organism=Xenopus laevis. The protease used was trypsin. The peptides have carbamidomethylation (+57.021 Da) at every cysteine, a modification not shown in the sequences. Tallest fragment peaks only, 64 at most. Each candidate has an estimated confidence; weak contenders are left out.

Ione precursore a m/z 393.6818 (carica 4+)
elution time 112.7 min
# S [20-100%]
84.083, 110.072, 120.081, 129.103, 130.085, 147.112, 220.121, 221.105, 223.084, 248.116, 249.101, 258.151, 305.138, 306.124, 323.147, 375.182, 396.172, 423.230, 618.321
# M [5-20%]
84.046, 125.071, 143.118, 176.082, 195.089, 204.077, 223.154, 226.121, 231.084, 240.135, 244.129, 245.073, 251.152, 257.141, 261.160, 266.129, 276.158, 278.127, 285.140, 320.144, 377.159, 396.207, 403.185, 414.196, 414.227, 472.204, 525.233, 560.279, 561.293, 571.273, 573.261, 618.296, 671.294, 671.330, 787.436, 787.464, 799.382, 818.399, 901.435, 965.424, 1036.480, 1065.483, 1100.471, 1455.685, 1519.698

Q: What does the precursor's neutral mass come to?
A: 1570.698 Da. Working: subtract the proton mass 1.00728 from the m/z, then multiply by 4.

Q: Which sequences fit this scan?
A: QHGPSTM(+15.99)EQHFEK
Conf.: 98%
Close rivals: none close

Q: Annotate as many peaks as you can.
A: 84.05 = immonium E-H2O, 84.08 = immonium K-NH3, 110.07 = immonium H, 120.08 = immonium F, 129.10 = y1-H2O, 130.09 = y1-NH3, 147.11 = y1, 195.09 = int HG, 248.12 = b2-H2O, 249.10 = b2-NH3, 257.14 = int HF-CO, 258.15 = y2-H2O, 266.13 = b2, 276.16 = y2, 285.14 = int HF, 305.14 = b3-H2O, 306.12 = b3-NH3, 323.15 = b3, 403.19 = b4-NH3, 423.23 = y3, 560.28 = y4, 671.33 = y5-NH3, 799.38 = y6-H2O, 1065.48 = y8

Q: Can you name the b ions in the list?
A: b2 and b3.

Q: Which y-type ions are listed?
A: y1, y2, y3, y4 and y8.